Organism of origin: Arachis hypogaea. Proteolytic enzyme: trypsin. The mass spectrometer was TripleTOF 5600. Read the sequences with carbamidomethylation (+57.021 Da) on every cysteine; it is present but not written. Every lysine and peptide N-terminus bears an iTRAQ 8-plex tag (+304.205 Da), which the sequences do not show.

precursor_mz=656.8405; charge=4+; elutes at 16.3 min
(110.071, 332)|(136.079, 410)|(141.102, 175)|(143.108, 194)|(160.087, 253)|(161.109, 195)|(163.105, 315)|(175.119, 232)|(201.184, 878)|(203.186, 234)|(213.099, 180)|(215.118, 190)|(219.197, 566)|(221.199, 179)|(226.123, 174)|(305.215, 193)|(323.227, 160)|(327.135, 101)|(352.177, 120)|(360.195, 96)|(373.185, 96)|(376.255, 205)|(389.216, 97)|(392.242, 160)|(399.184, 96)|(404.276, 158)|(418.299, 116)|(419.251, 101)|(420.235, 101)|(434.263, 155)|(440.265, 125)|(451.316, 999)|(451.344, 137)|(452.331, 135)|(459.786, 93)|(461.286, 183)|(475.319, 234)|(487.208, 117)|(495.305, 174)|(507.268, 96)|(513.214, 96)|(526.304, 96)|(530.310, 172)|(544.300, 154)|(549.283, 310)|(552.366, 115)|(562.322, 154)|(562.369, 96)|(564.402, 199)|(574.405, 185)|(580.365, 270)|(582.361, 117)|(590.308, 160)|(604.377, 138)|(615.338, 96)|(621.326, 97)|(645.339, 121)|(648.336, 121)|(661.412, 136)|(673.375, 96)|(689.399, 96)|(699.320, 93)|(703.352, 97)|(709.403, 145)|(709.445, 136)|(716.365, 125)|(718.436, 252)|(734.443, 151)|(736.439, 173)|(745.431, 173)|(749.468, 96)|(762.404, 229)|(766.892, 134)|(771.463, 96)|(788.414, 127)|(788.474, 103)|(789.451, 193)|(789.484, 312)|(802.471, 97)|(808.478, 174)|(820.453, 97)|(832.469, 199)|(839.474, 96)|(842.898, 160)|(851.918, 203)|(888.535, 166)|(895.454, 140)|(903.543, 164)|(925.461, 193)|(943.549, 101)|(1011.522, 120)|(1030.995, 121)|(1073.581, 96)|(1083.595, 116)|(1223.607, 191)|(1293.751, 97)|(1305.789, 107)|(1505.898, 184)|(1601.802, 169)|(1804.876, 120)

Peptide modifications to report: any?
None.

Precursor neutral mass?
2623.333 Da. Working: subtract the proton mass 1.00728 from the m/z, then multiply by 4.

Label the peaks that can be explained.
ion	m/z
y1 +K	451.316
y2 +L	564.402
y4 +GD	736.439
b1 +E	434.263
b2 +D	549.283
b4 +VN	762.404
b5 +Y	925.461
b8 +INA	1223.607
b10++ +HA	716.365
b11++ +T	766.892
b17++	1030.995
y3-H2O	661.412
y4-H2O	718.436
y5-H2O	789.484
b12-H2O	1601.802
b13-H2O++	851.918
imm H	110.071
imm Y	136.079
whole tag	305.215

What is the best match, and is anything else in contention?
EDVNYINAHATSTPAGDLK
Assignment confidence: 0.99
Close rivals: none close

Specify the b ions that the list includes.
b1, b2, b4, b5, b8, b10, b11 and b17.

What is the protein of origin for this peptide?
beta-ketoacyl-[acyl-carrier-protein] synthase I (Ahy_A01g001737, A0A445EPL9), residues 442 to 460; it is shared, with other genes numbering 4.

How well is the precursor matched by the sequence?
The error is -14.2 ppm relative to the theoretical m/z of 656.8499.